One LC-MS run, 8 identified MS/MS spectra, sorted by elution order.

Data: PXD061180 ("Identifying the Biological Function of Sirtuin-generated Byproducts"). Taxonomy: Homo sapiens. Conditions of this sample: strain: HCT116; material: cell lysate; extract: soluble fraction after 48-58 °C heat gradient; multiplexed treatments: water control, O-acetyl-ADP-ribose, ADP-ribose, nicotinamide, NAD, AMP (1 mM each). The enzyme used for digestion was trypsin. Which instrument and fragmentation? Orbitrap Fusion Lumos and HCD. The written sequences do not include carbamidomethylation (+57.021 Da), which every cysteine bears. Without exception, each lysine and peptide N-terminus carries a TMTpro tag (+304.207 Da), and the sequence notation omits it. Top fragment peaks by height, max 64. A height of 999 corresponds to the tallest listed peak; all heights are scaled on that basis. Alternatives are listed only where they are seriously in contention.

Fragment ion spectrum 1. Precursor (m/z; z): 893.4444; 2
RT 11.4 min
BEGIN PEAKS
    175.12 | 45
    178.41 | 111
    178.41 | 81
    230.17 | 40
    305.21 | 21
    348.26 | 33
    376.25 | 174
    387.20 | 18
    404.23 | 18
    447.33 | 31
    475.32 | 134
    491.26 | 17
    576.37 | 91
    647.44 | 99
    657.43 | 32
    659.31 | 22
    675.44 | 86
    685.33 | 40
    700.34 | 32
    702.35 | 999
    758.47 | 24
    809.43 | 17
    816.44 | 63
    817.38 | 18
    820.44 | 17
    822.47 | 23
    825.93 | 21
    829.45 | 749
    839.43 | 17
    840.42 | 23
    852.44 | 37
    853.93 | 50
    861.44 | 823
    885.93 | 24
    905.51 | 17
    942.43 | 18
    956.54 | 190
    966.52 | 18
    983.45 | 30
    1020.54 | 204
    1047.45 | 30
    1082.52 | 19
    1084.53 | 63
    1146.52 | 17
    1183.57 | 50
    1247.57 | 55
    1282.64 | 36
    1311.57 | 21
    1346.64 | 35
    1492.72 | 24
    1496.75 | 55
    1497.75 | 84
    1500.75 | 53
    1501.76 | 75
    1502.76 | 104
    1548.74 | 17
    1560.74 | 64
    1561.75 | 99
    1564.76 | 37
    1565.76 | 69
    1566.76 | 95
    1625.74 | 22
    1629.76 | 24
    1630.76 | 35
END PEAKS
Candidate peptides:
1. AVTVM(ox)M(ox)DPNSTQR	99%
Labelled peaks: 702.35: y6; 861.44: precursor-CH4SO++; 1020.54: b7-CH4SO; 376.25: b1; 475.32: b2; 647.44: a4; 576.37: b3; 675.44: b4; 1084.53: b7; 1247.57: y11-CH4SO; 175.12: y1; 685.33: y6-NH3; 1346.64: y12-CH4SO; 348.26: a1; 657.43: b4-H2O; 447.33: a2; 1047.45: y9-CH4SO; 758.47: b5-CH4SO; 822.47: b5; 305.21: tag ion; 1311.57: y11; 387.20: y3-NH3; 817.38: y7; 404.23: y3; 905.51: b6-CH4SO; 1146.52: y10-CH4SO; 491.26: y4

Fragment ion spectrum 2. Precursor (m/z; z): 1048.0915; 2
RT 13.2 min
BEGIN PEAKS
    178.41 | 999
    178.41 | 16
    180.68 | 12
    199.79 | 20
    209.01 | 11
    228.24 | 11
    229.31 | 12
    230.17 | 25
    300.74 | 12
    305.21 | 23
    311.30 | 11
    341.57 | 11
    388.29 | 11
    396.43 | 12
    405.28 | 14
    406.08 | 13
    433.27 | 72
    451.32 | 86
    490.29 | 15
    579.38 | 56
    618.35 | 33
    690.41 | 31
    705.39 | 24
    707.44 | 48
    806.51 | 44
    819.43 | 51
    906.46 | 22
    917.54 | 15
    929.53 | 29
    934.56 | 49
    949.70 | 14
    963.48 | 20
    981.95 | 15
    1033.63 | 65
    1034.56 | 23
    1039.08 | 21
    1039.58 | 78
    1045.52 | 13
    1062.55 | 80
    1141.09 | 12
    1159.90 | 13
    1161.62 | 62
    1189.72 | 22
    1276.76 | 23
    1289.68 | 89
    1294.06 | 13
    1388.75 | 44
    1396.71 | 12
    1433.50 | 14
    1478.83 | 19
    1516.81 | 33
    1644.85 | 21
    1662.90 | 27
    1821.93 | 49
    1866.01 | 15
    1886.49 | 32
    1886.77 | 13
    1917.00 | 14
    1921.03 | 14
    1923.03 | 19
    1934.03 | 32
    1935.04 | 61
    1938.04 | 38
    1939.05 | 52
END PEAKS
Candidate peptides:
1. QGQSNSGVVQVQQK	99%
Labelled peaks: 1289.68: b10; 451.32: y1; 1062.55: b8; 1039.58: precursor-NH3++; 433.27: b1; 1033.63: y6; 1161.62: b9; 579.38: y2; 819.43: b5; 934.56: y5; 707.44: y3; 806.51: y4; 1388.75: b11; 1516.81: b12; 618.35: b3; 690.41: y3-NH3; 1662.90: y13; 705.39: b4; 305.21: tag ion; 1034.56: a8; 1276.76: y9; 1189.72: y8; 906.46: b6; 1644.85: b13; 1039.08: precursor-H2O++; 963.48: b7; 917.54: y5-NH3; 490.29: b2; 405.28: a1; 1045.52: b8-NH3

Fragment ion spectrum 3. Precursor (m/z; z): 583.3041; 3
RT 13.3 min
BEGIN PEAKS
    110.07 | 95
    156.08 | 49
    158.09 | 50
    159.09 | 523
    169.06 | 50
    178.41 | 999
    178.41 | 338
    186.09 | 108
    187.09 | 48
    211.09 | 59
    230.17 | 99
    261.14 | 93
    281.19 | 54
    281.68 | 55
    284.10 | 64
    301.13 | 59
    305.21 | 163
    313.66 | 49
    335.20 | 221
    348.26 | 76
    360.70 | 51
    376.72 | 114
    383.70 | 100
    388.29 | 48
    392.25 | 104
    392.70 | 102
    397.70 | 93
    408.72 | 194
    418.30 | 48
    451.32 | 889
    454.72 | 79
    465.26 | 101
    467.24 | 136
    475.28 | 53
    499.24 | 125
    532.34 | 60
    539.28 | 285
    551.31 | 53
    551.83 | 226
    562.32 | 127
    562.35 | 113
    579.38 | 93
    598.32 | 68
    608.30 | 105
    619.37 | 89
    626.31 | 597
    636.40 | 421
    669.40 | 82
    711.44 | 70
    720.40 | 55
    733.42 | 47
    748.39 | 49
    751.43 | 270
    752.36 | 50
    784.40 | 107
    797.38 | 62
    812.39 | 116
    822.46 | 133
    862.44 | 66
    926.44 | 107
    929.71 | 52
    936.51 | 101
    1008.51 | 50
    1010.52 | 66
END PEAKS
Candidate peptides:
1. SM(ox)SWNADGQK	99%
Labelled peaks: 451.32: y1; 626.31: b3; 159.09: imm. W; 636.40: y3; 539.28: b2; 751.43: y4; 305.21: tag ion; 822.46: y5; 562.32: b3-CH4SO; 812.39: b4; 562.35: y2-NH3; 186.09: internal-NA; 784.40: a4; 926.44: b5; 608.30: b3-H2O; 392.25: b1; 936.51: y6; 579.38: y2; 619.37: y3-NH3; 598.32: a3; 862.44: b5-CH4SO; 301.13: internal-WN; 281.68: y2-NH3++; 475.28: b2-CH4SO; 158.09: internal-NA-CO; 748.39: b4-CH4SO; 733.42: y4-H2O

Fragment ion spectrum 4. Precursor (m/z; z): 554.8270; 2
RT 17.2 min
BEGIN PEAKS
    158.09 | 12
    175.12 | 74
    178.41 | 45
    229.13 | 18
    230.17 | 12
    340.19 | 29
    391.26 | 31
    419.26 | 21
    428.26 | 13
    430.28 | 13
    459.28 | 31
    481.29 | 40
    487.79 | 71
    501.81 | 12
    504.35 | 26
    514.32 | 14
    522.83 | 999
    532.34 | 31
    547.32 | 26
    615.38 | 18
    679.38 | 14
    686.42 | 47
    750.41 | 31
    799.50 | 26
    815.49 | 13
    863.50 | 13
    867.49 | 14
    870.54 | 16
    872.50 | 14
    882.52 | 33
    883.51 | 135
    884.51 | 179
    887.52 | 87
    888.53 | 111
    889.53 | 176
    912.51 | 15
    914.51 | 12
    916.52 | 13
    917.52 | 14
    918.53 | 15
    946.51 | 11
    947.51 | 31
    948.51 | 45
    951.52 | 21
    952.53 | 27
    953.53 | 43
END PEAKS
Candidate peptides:
1. NLM(ox)ALAR	90%
Labelled peaks: 522.83: precursor-CH4SO++; 175.12: y1; 686.42: b4-CH4SO; 391.26: a1; 532.34: b2; 750.41: b4; 504.35: a2; 799.50: b5-CH4SO; 419.26: b1; 229.13: y2-NH3; 615.38: b3-CH4SO; 870.54: b6-CH4SO; 918.53: b6-H2O iso2; 917.52: b6-H2O iso1; 679.38: b3; 863.50: b5; 430.28: y4; 916.52: b6-H2O; 158.09: y1-NH3

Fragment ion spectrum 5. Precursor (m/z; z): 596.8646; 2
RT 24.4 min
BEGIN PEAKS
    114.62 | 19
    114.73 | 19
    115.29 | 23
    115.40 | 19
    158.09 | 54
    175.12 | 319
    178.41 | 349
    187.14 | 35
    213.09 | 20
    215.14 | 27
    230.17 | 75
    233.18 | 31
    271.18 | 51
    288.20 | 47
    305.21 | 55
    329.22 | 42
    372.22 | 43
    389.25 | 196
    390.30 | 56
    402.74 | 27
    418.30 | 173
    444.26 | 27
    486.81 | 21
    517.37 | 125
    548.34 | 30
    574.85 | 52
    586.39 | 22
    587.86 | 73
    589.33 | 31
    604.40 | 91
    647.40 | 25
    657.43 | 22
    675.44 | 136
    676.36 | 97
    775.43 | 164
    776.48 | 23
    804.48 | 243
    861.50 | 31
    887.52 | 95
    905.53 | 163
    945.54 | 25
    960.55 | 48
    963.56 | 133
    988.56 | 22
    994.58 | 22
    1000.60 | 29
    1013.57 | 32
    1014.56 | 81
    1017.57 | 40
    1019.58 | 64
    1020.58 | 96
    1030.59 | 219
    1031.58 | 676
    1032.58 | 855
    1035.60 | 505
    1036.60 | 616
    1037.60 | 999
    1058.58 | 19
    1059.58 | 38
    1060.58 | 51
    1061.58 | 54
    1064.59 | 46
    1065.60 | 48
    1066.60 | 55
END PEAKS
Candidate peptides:
1. LVSAETLR	99%
Labelled peaks: 175.12: y1; 804.48: b5; 389.25: y3; 418.30: b1; 775.43: y7; 905.53: b6; 675.44: b4; 517.37: b2; 676.36: y6; 887.52: b6-H2O; 604.40: b3; 587.86: precursor-H2O++; 390.30: a1; 305.21: tag ion; 158.09: y1-NH3; 271.18: y2-NH3; 288.20: y2; 372.22: y3-NH3; 589.33: y5; 1000.60: b7-H2O; 776.48: a5; 657.43: b4-H2O; 586.39: b3-H2O

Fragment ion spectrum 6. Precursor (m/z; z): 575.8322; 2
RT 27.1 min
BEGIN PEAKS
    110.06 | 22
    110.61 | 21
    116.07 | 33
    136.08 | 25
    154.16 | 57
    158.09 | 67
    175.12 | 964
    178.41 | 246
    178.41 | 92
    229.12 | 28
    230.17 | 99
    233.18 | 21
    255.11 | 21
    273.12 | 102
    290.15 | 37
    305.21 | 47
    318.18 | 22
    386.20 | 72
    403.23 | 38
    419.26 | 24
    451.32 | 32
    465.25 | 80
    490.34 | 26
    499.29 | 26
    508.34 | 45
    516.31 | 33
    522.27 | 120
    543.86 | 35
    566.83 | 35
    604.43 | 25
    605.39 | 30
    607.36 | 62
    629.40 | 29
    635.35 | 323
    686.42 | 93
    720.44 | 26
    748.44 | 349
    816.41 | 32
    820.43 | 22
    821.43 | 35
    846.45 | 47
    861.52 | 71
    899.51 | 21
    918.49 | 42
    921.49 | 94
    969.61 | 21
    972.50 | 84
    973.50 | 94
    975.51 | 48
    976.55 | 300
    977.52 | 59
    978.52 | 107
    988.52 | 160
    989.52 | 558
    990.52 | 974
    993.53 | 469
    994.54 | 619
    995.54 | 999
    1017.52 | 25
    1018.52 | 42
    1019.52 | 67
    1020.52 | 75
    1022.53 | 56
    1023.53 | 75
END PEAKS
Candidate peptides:
1. CGLLLDR	99%
Labelled peaks: 175.12: y1; 748.44: b4; 635.35: b3; 976.55: b6; 522.27: b2; 273.12: y2-NH3; 686.42: y6; 465.25: b1; 386.20: y3-NH3; 861.52: b5; 158.09: y1-NH3; 607.36: a3; 305.21: tag ion; 403.23: y3; 290.15: y2; 566.83: precursor-H2O++; 516.31: y4; 629.40: y5; 499.29: y4-NH3; 720.44: a4

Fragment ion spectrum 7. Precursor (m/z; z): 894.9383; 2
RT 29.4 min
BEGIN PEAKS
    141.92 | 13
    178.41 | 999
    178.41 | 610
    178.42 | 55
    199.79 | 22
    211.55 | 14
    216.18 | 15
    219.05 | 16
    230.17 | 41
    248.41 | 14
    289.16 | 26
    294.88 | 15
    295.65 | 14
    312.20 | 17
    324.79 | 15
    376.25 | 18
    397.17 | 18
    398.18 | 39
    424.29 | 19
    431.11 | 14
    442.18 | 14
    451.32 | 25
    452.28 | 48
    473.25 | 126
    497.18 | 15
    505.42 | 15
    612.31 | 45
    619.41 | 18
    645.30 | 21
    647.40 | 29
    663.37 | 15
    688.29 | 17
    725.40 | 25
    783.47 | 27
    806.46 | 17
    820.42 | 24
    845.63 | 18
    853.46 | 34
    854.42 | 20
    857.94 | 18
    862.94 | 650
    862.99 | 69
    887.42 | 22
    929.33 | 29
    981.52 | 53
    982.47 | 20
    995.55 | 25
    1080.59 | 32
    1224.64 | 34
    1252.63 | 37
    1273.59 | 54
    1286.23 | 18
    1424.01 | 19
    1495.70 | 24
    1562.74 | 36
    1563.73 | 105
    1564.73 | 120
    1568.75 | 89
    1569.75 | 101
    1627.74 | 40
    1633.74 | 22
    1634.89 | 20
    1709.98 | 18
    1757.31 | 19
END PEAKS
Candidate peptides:
1. FCIQQVGDM(ox)TNR	90%
Labelled peaks: 862.94: precursor-CH4SO++; 473.25: y4-CH4SO; 1273.59: y11-CH4SO; 981.52: b5; 452.28: b1; 612.31: b2; 1252.63: b8; 1224.64: a8; 853.46: b4; 1080.59: b6; 289.16: y2; 725.40: b3; 645.30: y6-CH4SO; 424.29: a1

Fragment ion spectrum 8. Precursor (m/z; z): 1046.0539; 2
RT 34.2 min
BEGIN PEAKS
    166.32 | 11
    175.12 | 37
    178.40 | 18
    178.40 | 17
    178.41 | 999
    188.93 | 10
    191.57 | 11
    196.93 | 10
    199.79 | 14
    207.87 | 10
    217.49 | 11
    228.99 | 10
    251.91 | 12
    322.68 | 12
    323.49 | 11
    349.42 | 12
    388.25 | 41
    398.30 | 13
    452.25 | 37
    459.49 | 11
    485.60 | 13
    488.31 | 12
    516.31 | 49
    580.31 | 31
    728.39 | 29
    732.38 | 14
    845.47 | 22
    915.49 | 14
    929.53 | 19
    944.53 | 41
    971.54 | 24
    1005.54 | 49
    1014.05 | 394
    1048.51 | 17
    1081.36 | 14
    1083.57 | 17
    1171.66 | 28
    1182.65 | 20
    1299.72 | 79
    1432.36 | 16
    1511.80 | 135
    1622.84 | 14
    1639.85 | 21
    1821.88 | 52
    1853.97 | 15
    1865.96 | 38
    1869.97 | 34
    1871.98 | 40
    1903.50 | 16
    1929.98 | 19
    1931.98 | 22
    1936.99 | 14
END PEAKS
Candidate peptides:
1. M(ox)QPDQQVVINCAIVR	99%
Labelled peaks: 1014.05: precursor-CH4SO++; 1511.80: y13; 1299.72: y11; 516.31: b2-CH4SO; 944.53: y8; 175.12: y1; 452.25: b1; 580.31: b2; 728.39: b4-CH4SO; 1171.66: y10; 845.47: y7; 1639.85: y14; 1182.65: b8-CH4SO; 1083.57: b7-CH4SO; 1048.51: b6; 732.38: y6; 1622.84: y14-NH3